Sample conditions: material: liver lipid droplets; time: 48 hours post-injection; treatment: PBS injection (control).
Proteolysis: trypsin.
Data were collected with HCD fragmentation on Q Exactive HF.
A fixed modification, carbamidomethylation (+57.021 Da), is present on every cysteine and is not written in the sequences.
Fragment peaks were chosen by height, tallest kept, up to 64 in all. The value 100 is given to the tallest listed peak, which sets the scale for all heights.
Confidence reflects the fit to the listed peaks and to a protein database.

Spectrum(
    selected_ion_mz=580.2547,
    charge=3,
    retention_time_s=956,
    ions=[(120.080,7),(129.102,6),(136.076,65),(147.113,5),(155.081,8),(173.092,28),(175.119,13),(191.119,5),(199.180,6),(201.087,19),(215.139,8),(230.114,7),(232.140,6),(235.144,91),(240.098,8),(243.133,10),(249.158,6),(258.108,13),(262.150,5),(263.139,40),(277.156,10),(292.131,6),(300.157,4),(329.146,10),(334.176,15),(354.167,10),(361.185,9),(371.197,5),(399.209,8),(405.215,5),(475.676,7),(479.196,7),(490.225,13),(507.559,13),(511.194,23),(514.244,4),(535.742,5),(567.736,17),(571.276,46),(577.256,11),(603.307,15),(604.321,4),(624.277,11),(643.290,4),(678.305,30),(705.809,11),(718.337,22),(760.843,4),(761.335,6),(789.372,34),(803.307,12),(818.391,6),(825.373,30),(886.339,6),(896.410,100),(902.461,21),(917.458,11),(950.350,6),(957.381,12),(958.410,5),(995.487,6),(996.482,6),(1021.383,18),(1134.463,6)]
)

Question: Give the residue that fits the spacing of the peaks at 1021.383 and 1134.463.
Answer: It works out to 113.080, which fits leucine or isoleucine (L/I) (residue mass 113.084).

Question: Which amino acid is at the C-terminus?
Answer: Arginine (R).

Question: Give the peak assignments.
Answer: {"136.076": "Y immonium", "173.092": "a2", "175.119": "y1", "201.087": "b2", "262.150": "y2", "329.146": "b3", "399.209": "y3", "405.215": "int. QYL", "475.676": "y7²⁺", "479.196": "y8-CH4SO²⁺", "511.194": "y8²⁺", "567.736": "y9²⁺", "624.277": "y10²⁺", "705.809": "y11²⁺", "760.843": "y12-H2O²⁺", "761.335": "y12-NH3²⁺", "803.307": "y6", "950.350": "y7", "957.381": "y8-CH4SO", "1021.383": "y8", "1134.463": "y9"}

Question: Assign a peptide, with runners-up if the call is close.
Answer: AEQYLIAM(+15.99)CEDHSR
Chance of being right: 99%
Alternative assignments: n/a

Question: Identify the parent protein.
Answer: Bifunctional UDP-N-acetylglucosamine 2-epimerase/N-acetylmannosamine kinase (SMAX5B_007359, A0A2U9BPI2), residues 212 to 225 (shared; other genes: 2).